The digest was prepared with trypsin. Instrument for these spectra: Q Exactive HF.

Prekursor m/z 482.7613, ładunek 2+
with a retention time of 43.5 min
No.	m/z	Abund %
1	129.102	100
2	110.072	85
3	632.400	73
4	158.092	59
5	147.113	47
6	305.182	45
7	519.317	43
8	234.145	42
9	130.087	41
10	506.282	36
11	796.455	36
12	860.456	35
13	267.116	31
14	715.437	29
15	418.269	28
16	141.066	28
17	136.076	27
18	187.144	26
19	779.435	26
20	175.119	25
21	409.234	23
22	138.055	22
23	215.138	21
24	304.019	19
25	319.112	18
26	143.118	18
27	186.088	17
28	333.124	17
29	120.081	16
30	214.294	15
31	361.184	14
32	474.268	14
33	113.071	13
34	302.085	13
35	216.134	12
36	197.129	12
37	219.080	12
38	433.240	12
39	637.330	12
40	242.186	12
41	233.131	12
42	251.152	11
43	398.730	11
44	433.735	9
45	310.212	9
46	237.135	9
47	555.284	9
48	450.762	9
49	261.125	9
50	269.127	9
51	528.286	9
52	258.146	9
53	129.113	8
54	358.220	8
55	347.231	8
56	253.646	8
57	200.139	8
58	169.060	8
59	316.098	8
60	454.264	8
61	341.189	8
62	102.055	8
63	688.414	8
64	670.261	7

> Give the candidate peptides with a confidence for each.
NAM[Oxidation]LTLASK
Est. probability: 0.99

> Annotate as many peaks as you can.
y1-18 = 129.102 | y1-17 = 130.087 | y1 = 147.113 | a2 = 158.092 | b2-17 = 169.060 | b2 = 186.088 | y2-18 = 216.134 | y2 = 234.145 | b3-64 = 269.127 | y3 = 305.182 | b3-17 = 316.098 | b3 = 333.124 | y4 = 418.269 | p-64(2+) = 450.762 | y5 = 519.317 | y6 = 632.400 | y7-64 = 715.437 | y7 = 779.435

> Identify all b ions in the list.
b2 and b3.

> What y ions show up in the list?
y1, y2, y3, y4, y5, y6 and y7.

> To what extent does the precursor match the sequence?
Theory gives m/z 482.7602; the error is then +2.2 ppm.